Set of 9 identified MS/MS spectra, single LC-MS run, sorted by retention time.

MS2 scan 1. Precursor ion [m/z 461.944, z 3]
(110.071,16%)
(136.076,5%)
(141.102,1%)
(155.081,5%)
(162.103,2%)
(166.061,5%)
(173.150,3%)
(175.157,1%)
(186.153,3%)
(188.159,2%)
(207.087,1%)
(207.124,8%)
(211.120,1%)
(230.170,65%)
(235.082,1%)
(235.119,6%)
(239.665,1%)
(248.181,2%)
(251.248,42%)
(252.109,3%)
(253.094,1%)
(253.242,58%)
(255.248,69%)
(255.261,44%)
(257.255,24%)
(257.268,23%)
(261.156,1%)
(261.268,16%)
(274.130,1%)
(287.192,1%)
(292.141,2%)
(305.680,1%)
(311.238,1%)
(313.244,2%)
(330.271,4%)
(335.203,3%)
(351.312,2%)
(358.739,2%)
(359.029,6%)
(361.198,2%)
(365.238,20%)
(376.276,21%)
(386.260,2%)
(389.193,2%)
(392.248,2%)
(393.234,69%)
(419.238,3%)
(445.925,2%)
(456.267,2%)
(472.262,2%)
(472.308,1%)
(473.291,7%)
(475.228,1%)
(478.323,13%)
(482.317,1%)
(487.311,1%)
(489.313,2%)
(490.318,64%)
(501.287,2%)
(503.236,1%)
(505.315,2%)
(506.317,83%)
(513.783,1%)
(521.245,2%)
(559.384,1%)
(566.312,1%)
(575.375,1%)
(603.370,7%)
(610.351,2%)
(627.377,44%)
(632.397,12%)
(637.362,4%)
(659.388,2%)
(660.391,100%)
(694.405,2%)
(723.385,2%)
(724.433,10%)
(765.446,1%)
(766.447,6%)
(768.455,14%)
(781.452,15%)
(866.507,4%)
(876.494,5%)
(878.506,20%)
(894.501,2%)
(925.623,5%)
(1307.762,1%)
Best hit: [TMT6plex]-YLPGPHNK[TMT6plex] [0.99]
Modified residues: a TMT 6/10/11-plex tag on the N-terminus and a TMT 6/10/11-plex tag on K8
Formula: C59[13C]8H104N14[15N]2O15
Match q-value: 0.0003
Fragment assignments: H immonium at 110.07 | Y immonium at 136.08 | internal PG at 155.08 | internal PH-28 at 207.12 | cleaved tag at 230.17 | internal PH at 235.12 | internal HN at 252.11 | y(5)^3 at 261.16 | internal GPH at 292.14 | y(3)-17^2 at 305.68 | a(1) at 365.24 | y(1) at 376.28 | internal PGPH at 389.19 | b(1) at 393.23 | parent-17^3 at 456.27 | y(2)-18 at 472.31 | y(2)-17 at 473.29 | a(2) at 478.32 | y(2) at 490.32 | internal PGPHN at 503.24 | b(2) at 506.32 | a(3) at 575.38 | b(3) at 603.37 | y(3)-17 at 610.35 | y(3) at 627.38 | a(4) at 632.40 | b(4) at 660.39 | y(4) at 724.43 | y(5) at 781.45 | a(6) at 866.51 | b(6)-18 at 876.49 | y(6) at 878.51 | b(6) at 894.50

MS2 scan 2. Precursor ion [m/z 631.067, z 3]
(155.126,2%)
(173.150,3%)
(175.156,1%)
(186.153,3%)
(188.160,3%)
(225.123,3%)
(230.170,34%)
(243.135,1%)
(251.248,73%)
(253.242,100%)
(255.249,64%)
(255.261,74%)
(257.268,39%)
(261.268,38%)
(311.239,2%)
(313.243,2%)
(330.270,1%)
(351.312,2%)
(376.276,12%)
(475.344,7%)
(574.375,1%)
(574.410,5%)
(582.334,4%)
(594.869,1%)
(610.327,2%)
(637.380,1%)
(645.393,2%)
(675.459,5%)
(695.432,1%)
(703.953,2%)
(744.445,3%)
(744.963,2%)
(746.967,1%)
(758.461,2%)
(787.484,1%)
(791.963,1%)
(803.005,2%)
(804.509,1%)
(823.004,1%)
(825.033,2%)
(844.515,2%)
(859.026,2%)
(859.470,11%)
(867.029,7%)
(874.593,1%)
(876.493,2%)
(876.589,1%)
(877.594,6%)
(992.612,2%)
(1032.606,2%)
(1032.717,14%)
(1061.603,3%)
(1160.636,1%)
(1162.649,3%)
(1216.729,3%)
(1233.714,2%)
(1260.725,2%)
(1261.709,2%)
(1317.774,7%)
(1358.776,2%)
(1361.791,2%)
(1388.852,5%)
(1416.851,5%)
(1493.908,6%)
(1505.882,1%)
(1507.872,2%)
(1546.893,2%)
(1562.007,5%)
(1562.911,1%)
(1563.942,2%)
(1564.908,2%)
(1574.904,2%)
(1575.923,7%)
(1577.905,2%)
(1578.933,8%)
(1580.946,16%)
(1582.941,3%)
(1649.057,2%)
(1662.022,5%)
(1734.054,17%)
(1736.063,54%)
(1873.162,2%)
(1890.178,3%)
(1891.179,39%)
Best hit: [Acetyl]-SLSGK[TMT6plex]DK[TMT6plex]TVVK[TMT6plex] [0.90]
Modified residues: acetylation on the N-terminus, a TMT 6/10/11-plex tag on K5, a TMT 6/10/11-plex tag on K7 and a TMT 6/10/11-plex tag on K11
Formula: C76[13C]12H154N17[15N]3O24
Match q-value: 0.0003
Protein's organism: Cyprinodon variegatus
Fragment assignments: b(2)-18 at 225.12 | cleaved tag at 230.17 | b(2) at 243.14 | y(1) at 376.28 | y(2) at 475.34 | y(6)^2 at 574.38 | y(3) at 574.41 | y(4) at 675.46 | b(5) at 744.45 | b(10)^2 at 758.46 | y(9)^2 at 825.03 | b(6) at 859.47 | y(5) at 1032.72 | b(7) at 1216.73 | b(8) at 1317.77 | a(9) at 1388.85 | b(9) at 1416.85 | y(8) at 1562.01 | y(9) at 1649.06 | parent at 1891.18

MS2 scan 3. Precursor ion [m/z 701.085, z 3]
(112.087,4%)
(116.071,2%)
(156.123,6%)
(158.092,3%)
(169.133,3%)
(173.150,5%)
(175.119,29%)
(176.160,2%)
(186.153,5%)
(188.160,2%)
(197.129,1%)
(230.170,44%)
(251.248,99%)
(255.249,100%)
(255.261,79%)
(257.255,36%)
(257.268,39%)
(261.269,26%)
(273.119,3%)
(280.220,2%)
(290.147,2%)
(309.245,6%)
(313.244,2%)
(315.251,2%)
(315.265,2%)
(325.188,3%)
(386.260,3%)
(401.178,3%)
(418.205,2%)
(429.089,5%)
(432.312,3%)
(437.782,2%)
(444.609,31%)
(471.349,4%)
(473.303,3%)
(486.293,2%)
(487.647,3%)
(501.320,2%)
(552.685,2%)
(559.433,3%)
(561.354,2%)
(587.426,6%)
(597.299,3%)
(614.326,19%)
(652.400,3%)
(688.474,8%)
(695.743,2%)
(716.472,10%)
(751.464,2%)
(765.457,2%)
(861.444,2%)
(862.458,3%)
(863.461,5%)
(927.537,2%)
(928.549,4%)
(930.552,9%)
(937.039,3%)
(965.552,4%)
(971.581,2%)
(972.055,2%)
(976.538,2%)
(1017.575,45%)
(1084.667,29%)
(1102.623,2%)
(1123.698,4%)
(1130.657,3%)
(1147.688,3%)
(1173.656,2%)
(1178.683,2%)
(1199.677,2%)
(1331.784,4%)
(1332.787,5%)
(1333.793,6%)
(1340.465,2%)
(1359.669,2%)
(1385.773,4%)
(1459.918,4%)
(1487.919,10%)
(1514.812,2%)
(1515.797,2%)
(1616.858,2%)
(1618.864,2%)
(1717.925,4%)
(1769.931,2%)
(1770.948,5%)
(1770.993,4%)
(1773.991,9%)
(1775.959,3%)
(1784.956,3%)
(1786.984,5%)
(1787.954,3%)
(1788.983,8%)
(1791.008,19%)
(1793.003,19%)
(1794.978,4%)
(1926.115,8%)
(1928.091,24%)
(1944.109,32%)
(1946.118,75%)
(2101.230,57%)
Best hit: [TMT6plex]-K[TMT6plex]EWDLK[TMT6plex]PVQDR [0.99]
Modified residues: a TMT 6/10/11-plex tag on the N-terminus, a TMT 6/10/11-plex tag on K1 and a TMT 6/10/11-plex tag on K6
Formula: C87[13C]12H160N21[15N]3O25
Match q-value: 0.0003
Fragment assignments: R-17 immonium at 112.09 | y(1)-17 at 158.09 | y(1) at 175.12 | cleaved tag at 230.17 | y(2)-17 at 273.12 | y(2) at 290.15 | y(3)-17 at 401.18 | y(3) at 418.21 | y(6)^2 at 486.29 | a(1) at 559.43 | b(1) at 587.43 | y(5)-17 at 597.30 | y(5) at 614.33 | a(2) at 688.47 | b(2) at 716.47 | y(6) at 971.58 | b(4) at 1017.58 | y(7) at 1084.67 | b(5) at 1130.66 | y(9) at 1385.77 | a(6) at 1459.92 | b(6) at 1487.92 | y(10) at 1514.81 | parent at 2101.23

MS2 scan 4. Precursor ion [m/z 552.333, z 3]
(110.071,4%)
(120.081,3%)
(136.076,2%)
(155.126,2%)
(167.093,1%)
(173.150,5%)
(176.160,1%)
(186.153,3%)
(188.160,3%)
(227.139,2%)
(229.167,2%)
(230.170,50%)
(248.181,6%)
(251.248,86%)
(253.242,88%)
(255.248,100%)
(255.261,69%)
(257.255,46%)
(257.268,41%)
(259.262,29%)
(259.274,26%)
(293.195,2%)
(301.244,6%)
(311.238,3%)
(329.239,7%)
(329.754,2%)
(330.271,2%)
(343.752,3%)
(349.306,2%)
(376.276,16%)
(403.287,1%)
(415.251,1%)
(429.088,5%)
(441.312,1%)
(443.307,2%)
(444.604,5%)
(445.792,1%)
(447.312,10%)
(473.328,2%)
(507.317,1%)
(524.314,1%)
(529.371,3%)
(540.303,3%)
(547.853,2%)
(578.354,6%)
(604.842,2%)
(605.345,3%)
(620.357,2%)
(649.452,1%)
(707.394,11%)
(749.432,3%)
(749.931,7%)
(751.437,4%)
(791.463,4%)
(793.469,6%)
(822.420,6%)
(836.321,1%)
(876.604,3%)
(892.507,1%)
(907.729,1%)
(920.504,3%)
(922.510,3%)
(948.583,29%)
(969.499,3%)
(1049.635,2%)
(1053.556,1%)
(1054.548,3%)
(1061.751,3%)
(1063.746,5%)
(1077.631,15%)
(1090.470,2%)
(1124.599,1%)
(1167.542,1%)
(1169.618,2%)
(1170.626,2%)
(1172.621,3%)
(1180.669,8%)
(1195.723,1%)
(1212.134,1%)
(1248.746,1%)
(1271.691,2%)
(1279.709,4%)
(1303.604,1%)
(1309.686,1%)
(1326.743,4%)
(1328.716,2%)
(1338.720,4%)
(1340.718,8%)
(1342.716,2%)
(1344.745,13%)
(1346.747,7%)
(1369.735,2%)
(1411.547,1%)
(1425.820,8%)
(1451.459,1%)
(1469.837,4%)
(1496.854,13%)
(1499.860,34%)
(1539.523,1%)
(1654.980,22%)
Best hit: [TMT6plex]-VK[TMT6plex]FDEMAK[TMT6plex] [0.90]
Modified residues: a TMT 6/10/11-plex tag on the N-terminus, a TMT 6/10/11-plex tag on K2 and a TMT 6/10/11-plex tag on K8
Formula: C67[13C]12H130N13[15N]3O19S
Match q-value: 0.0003
Protein's organism: Cyprinodon variegatus
Fragment assignments: F immonium at 120.08 | cleaved tag at 230.17 | a(1) at 301.24 | b(1) at 329.24 | b(2)^2 at 343.75 | y(1) at 376.28 | y(2) at 447.31 | y(3) at 578.35 | b(6)^2 at 604.84 | y(4) at 707.39 | y(5) at 822.42 | b(4) at 948.58 | y(6) at 969.50 | a(5) at 1049.64 | b(5) at 1077.63 | b(7) at 1279.71 | y(7) at 1326.74 | parent at 1654.98

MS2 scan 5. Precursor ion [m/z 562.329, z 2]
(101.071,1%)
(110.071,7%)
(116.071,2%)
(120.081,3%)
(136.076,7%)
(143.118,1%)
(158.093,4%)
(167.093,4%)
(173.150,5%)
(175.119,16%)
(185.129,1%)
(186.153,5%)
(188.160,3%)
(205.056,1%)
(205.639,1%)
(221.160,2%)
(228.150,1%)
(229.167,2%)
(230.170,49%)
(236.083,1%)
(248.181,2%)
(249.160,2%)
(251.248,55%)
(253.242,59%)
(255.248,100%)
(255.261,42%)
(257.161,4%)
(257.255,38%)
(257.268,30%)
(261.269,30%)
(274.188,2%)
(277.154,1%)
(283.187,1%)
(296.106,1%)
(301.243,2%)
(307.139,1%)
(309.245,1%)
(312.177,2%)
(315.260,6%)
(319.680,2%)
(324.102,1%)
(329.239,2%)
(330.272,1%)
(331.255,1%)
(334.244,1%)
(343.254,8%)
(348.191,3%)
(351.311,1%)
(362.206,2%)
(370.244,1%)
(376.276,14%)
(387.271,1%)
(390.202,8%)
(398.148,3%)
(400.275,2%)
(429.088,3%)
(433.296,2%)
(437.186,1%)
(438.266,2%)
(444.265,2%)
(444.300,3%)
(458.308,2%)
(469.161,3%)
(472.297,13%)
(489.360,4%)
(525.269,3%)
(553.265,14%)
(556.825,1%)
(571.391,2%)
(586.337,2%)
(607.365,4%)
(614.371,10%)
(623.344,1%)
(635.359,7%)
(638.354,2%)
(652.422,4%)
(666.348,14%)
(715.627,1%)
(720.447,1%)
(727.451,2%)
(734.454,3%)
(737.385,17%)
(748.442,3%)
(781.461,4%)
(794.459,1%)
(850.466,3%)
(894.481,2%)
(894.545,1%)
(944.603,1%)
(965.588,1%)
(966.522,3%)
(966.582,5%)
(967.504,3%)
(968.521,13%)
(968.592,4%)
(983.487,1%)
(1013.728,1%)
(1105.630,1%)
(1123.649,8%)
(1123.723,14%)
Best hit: [TMT6plex]-C[Carbamidomethyl]YIALVR [0.90]
Modified residues: a TMT 6/10/11-plex tag on the N-terminus and carbamidomethylation on C1
Formula: C48[13C]4H87N12[15N]O12S
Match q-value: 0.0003
Protein's organism: Cyprinodon variegatus
Fragment assignments: Y immonium at 136.08 | y(1)-17 at 158.09 | y(1) at 175.12 | cleaved tag at 230.17 | y(2)-17 at 257.16 | y(2) at 274.19 | a(1) at 362.21 | y(3)-17 at 370.24 | y(3) at 387.27 | b(1) at 390.20 | y(4) at 458.31 | a(2) at 525.27 | b(2) at 553.27 | y(5) at 571.39 | a(3) at 638.35 | b(3) at 666.35 | y(6) at 734.45 | b(4) at 737.39 | b(5) at 850.47 | parent at 1123.65

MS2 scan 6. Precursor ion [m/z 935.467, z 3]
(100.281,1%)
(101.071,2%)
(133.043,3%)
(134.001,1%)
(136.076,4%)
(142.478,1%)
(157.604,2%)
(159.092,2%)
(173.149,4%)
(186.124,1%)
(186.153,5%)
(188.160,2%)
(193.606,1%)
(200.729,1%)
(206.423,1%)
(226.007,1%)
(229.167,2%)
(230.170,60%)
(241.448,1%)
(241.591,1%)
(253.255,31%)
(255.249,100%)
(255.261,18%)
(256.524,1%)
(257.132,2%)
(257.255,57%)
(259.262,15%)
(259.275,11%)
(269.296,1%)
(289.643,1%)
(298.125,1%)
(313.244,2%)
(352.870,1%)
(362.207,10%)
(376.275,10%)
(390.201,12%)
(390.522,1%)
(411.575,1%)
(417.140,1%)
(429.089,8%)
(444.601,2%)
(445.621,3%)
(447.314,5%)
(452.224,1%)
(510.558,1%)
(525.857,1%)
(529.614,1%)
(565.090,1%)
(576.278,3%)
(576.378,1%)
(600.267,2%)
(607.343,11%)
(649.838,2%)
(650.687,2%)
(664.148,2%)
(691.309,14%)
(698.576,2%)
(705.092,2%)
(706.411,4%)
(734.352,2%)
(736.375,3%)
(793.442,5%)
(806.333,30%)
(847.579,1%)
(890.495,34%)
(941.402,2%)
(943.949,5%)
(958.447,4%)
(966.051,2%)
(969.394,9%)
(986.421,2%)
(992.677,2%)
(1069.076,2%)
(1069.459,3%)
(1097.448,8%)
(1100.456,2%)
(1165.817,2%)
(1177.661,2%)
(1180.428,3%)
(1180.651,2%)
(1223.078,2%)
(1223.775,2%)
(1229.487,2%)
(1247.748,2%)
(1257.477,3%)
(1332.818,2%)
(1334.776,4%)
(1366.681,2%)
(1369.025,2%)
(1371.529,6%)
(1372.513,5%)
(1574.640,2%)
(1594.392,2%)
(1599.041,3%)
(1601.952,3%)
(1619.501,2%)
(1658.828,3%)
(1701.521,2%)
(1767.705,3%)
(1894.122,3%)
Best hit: [TMT6plex]-C[Carbamidomethyl]WDDYQC[Carbamidomethyl]NVSK[TMT6plex]PSVC[Carbamidomethyl]AK[TMT6plex] [0.99]
Modified residues: a TMT 6/10/11-plex tag on the N-terminus, carbamidomethylation on C1, carbamidomethylation on C7, a TMT 6/10/11-plex tag on K11, carbamidomethylation on C15 and a TMT 6/10/11-plex tag on K17
Formula: C112[13C]12H193N28[15N]3O36S3
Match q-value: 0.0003
Fragment assignments: Q immonium at 101.07 | C(cam) immonium at 133.04 | Y immonium at 136.08 | W immonium at 159.09 | cleaved tag at 230.17 | a(1) at 362.21 | y(1) at 376.28 | b(1) at 390.20 | internal WDD at 417.14 | y(2) at 447.31 | b(2) at 576.28 | y(3) at 607.34 | b(3) at 691.31 | y(4) at 706.41 | y(5) at 793.44 | b(4) at 806.33 | y(6) at 890.50 | a(5) at 941.40 | b(5) at 969.39 | a(6) at 1069.46 | b(6) at 1097.45 | a(7) at 1229.49 | y(7) at 1247.75 | b(7) at 1257.48 | y(8) at 1334.78 | b(8) at 1371.53

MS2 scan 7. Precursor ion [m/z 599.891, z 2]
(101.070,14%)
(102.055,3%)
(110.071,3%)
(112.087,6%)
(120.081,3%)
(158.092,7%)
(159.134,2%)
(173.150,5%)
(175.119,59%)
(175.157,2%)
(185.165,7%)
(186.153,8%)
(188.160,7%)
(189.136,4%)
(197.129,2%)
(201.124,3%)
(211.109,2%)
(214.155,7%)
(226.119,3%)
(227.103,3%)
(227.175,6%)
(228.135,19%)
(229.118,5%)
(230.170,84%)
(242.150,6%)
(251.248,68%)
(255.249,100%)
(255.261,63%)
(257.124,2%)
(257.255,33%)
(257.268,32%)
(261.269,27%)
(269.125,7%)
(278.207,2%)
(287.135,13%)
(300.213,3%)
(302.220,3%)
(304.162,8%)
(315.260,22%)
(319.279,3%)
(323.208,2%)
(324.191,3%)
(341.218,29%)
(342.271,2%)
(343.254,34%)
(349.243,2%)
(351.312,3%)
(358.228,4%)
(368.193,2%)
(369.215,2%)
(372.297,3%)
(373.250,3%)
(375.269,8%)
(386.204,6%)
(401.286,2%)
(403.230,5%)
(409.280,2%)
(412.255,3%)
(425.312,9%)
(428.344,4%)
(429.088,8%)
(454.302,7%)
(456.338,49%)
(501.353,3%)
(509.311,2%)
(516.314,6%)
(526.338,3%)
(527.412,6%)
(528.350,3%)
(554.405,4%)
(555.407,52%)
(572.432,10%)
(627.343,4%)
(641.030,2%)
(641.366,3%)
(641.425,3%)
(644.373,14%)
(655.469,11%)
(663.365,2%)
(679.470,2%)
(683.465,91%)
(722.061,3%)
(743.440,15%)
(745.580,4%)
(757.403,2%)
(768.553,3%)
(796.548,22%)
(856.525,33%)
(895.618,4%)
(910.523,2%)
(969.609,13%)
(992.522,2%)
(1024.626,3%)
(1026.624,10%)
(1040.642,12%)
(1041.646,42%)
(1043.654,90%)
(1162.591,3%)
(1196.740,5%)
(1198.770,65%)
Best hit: [TMT6plex]-LLVQIVER [0.99]
Modified residues: a TMT 6/10/11-plex tag on the N-terminus
Formula: C52[13C]4H100N13[15N]O14
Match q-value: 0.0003
Fragment assignments: Q immonium at 101.07 | E immonium at 102.06 | R-17 immonium at 112.09 | y(1)-17 at 158.09 | y(1) at 175.12 | cleaved tag at 230.17 | y(2)-17 at 287.14 | y(2) at 304.16 | a(1) at 315.26 | internal LVQ at 341.22 | b(1) at 343.25 | y(3)-17 at 386.20 | y(3) at 403.23 | a(2) at 428.34 | internal LVQI at 454.30 | b(2) at 456.34 | y(4) at 516.31 | a(3) at 527.41 | b(3) at 555.41 | y(5)-17 at 627.34 | y(5) at 644.37 | a(4) at 655.47 | b(4) at 683.47 | y(6) at 743.44 | a(5) at 768.55 | b(5) at 796.55 | y(7) at 856.53 | b(6) at 895.62 | parent at 1198.77

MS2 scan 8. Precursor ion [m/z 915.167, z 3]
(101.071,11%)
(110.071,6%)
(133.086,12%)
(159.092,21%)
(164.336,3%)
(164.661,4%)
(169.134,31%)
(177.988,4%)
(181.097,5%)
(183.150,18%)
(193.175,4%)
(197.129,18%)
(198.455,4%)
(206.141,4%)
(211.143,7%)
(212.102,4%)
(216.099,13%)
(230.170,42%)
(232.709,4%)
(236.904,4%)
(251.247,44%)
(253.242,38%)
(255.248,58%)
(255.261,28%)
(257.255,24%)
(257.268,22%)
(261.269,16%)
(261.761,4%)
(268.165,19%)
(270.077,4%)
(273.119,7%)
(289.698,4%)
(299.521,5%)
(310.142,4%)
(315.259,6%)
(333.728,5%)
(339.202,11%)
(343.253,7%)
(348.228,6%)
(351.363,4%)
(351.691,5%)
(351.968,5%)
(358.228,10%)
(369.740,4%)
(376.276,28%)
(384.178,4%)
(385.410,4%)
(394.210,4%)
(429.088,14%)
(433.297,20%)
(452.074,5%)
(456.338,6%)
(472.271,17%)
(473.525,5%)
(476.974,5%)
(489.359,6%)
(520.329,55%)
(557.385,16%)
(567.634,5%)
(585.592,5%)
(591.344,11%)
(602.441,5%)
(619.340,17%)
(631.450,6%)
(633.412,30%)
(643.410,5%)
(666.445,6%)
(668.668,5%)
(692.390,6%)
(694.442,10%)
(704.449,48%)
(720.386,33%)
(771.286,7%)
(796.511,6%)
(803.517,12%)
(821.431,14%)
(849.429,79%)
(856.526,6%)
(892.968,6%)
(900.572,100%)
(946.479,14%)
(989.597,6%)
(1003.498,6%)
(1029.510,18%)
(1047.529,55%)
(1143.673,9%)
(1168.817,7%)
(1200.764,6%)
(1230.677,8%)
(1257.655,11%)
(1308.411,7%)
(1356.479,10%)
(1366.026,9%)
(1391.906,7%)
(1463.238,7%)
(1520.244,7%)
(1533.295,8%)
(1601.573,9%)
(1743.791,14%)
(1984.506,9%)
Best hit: [TMT6plex]-QNFTEPTPIQSQGWPVALSGK[TMT6plex] [0.99]
Modified residues: a TMT 6/10/11-plex tag on the N-terminus and a TMT 6/10/11-plex tag on K21
Formula: C119[13C]8H197N29[15N]2O36
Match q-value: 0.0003
Protein's organism: Cyprinodon variegatus
Fragment assignments: Q immonium at 101.07 | W immonium at 159.09 | internal PV-28 at 169.13 | internal PI-28 at 183.15 | internal PV at 197.13 | internal PI at 211.14 | internal QS at 216.10 | cleaved tag at 230.17 | internal PVA at 268.17 | internal SQG at 273.12 | internal PIQ at 339.20 | b(1) at 358.23 | y(1) at 376.28 | y(2) at 433.30 | b(2) at 472.27 | y(3) at 520.33 | a(3) at 591.34 | b(3) at 619.34 | y(4) at 633.41 | a(4) at 692.39 | y(5) at 704.45 | b(4) at 720.39 | y(6) at 803.52 | a(5) at 821.43 | b(5) at 849.43 | y(7) at 900.57 | b(6) at 946.48 | b(7)-18 at 1029.51 | b(7) at 1047.53 | y(9) at 1143.67 | b(9) at 1257.66

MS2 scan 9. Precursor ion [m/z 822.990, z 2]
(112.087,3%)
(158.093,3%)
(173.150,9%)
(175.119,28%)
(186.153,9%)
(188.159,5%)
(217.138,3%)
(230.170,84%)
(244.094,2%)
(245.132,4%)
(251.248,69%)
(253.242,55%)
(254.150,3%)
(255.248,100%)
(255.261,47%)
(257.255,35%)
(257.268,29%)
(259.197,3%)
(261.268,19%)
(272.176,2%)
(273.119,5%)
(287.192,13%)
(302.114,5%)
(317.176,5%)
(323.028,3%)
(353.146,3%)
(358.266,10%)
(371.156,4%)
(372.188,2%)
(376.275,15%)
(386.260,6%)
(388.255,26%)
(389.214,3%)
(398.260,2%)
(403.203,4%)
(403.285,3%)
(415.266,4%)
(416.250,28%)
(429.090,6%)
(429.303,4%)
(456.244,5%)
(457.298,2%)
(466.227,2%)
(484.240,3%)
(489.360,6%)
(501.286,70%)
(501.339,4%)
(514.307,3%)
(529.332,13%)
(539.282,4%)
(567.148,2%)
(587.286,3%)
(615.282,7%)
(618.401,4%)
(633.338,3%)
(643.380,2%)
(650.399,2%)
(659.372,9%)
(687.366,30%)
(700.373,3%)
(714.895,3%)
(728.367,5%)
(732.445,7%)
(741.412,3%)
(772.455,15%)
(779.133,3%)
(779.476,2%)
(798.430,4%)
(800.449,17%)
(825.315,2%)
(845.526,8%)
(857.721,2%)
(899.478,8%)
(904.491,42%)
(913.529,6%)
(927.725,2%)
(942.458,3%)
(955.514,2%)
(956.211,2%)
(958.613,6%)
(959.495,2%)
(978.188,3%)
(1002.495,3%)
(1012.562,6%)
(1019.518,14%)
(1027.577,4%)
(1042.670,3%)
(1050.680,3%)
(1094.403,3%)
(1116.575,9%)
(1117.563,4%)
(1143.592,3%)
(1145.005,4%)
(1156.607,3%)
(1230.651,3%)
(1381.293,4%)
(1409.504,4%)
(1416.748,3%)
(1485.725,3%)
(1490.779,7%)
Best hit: [TMT6plex]-GVDWILNEIK[TMT6plex] [0.99]
Modified residues: a TMT 6/10/11-plex tag on the N-terminus and a TMT 6/10/11-plex tag on K10
Formula: C71[13C]8H127N15[15N]2O20
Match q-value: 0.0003
Protein's organism: Cyprinodon variegatus
Fragment assignments: cleaved tag at 230.17 | a(1) at 259.20 | b(1) at 287.19 | a(2) at 358.27 | y(1) at 376.28 | b(2) at 386.26 | y(2) at 489.36 | b(3) at 501.29 | y(3) at 618.40 | a(4) at 659.37 | b(4) at 687.37 | y(4) at 732.45 | a(5) at 772.46 | b(5) at 800.45 | y(5) at 845.53 | b(6) at 913.53 | y(6) at 958.61 | b(7) at 1027.58

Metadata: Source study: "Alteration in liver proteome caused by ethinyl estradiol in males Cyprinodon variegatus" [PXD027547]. Taxonomy: Cyprinodon variegatus. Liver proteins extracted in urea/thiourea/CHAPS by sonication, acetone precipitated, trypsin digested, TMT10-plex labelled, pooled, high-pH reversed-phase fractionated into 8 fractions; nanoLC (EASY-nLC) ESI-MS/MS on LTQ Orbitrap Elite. The sample: run type: fraction series; material: liver; sex: male; TMT mix: 5 ethinyl estradiol 100 ng/L pools and 5 solvent control (DMSO) pools; time: 7 days exposure. The protein sample was treated with trypsin for digestion. The instrument used was LTQ Orbitrap Elite.